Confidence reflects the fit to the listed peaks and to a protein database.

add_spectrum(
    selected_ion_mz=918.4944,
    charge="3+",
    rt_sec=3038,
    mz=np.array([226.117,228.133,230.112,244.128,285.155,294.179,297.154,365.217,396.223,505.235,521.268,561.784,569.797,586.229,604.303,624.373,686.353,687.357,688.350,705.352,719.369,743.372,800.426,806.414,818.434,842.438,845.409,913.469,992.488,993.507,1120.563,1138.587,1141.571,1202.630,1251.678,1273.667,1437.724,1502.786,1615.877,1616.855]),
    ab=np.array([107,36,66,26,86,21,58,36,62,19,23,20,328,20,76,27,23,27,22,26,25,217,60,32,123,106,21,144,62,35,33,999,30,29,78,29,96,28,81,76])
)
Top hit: DKNFVTISSPLATQIPQAVGSAYAFK
Match confidence: 90%
Molecular formula: C126H197N31O38; Calculated monoisotopic mass: 2752.4436 Da; Error: +6.5 ppm; Protein's organism: Nezara viridula
Interpreted peaks: b2-H2O 226.117, int. AVG 228.133, int. TQ 230.112, b2 244.128, y2 294.179, int. PQA 297.154, y3 365.217, int. PQAV 396.223, b4 505.235, y10 2+ 521.268, y11 2+ 569.797, b5 604.303, y6 686.353, b6-H2O 687.357, b6 705.352, y7 743.372, b7-H2O 800.426, b7 818.434, y8 842.438, y9 913.469, b9 992.488, y11-H2O 1120.563, y11 1138.587, b11 1202.630, y12 1251.678, b12 1273.667, b14 1502.786, b15 1615.877

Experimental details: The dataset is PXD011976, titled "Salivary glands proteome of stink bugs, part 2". The sample was prepared from Nezara viridula. The peptides result from digestion with trypsin. Acquisition instrument: Q Exactive Plus.